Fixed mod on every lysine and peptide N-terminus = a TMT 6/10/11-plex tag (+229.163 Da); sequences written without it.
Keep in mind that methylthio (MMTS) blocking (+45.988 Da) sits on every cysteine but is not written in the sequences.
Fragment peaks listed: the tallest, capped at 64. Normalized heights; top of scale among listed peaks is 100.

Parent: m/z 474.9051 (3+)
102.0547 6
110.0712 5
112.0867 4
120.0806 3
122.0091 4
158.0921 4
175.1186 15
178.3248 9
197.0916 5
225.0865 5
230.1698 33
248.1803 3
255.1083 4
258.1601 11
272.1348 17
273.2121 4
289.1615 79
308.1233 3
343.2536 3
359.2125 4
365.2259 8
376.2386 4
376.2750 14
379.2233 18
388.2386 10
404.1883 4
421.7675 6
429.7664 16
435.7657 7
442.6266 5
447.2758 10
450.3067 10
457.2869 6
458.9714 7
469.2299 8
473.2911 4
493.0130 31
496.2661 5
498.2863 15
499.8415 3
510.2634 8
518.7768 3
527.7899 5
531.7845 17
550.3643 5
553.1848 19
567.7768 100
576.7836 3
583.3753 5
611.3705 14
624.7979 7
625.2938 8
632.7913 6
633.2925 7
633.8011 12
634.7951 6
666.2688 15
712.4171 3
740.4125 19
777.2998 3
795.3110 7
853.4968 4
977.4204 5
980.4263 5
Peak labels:
* 175.1186 = y1 +R
* 289.1615 = y2 +N
* 404.1883 = y3 +D
* 553.1848 = y4 +C
* 666.2688 = y5 +L
* 795.3110 = y6 +E
* 359.2125 = b1 +E
* 258.1601 = b2²⁺ +R
* 379.2233 = b4²⁺ +LE
* 435.7657 = b5²⁺ +L
* 510.2634 = b6²⁺ +C
* 567.7768 = b7²⁺ +D
* 624.7979 = b8²⁺ +N
* 158.0921 = y1-NH3
* 272.1348 = y2-NH3
* 777.2998 = y6-H2O
* 498.2863 = b2-NH3
* 611.3705 = b3-NH3
* 740.4125 = b4-NH3
* 853.4968 = b5-NH3
* 469.2299 = p-NH3³⁺
* 102.0547 = imm E
* 112.0867 = imm R-NH3
* 230.1698 = tag ion
* 625.2938 = b8²⁺ iso1
Leading candidate: ERLELCDNR
Match confidence: 99%
Molecular formula: C54[13C]4H100N17[15N]O19S2 | Calculated mass: 1421.6958 Da | Precursor mass error: -1.6 ppm | Share of listed intensity explained: 61% | Backbone bonds with an ion: 8 of 8 | Source protein: Cytochrome b-c1 complex subunit 6, mitochondrial (Uqcrh, P99028) | Residues the ladder does not order: none

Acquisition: Organism: Mus musculus. Recorded for this sample: strain: C57BL/6J; material: quadriceps muscle; extract: TiO2 phosphopeptide enrichment (acetyl-lysine flow-through); sex: female; mixed groups: young, aged, aged + Corylin, pooled reference. Proteins were subjected to digestion with trypsin. The spectra were recorded on Orbitrap Fusion Lumos.